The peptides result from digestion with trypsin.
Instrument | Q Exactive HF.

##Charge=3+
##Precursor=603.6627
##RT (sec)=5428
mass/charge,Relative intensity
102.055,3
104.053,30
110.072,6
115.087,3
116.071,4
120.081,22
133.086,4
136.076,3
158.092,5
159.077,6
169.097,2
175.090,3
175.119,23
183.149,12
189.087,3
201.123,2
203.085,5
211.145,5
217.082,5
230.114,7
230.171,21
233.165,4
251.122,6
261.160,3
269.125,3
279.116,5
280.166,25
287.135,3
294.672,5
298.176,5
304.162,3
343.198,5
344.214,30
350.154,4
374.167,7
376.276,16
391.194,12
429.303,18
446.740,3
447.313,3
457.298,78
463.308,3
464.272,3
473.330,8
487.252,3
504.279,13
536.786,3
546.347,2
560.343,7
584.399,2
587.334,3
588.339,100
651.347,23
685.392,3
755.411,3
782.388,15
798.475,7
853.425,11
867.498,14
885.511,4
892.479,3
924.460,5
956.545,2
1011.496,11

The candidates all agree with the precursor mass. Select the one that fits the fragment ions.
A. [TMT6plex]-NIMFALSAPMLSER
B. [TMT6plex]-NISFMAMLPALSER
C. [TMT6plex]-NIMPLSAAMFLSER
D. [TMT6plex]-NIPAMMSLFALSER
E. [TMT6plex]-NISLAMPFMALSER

[TMT6plex]-NIMPLSAAMFLSER, choice C. b and y ions matched: 7 for A, 6 for B, 16 for C, 6 for D and 8 for E.

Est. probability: 0.99
Interpreted peaks: 588.339 is b(3), 457.298 is b(2), 344.214 is b(1), 104.053 is immonium M, 280.166 is internal PLS-H2O, 175.119 is y(1), 651.347 is y(5), 120.081 is immonium F, 230.171 is intact tag, 429.303 is a(2), 782.388 is y(6), 867.498 is b(6)-H2O, 504.279 is y(4), 391.194 is y(3), 183.149 is internal PL-CO, 1011.496 is y(9), 853.425 is y(7), 798.475 is b(5), 560.343 is a(3), 374.167 is y(3)-NH3, 230.114 is internal SAA, 159.077 is internal SA, 251.122 is internal MF-CO, 279.116 is internal MF, 211.145 is internal PL, 217.082 is internal SE, 343.198 is internal LSAA, 924.460 is y(8), 298.176 is internal PLS, 158.092 is y(1)-NH3, 203.085 is internal AM, 350.154 is internal AMF, 233.165 is internal FL-CO, 885.511 is b(6), 287.135 is y(2)-NH3, 189.087 is internal SE-CO, 487.252 is y(4)-NH3, 102.055 is immonium E, 685.392 is b(4), 261.160 is internal FL, 304.162 is y(2), 175.090 is internal AM-CO, 956.545 is b(7), 201.123 is internal LS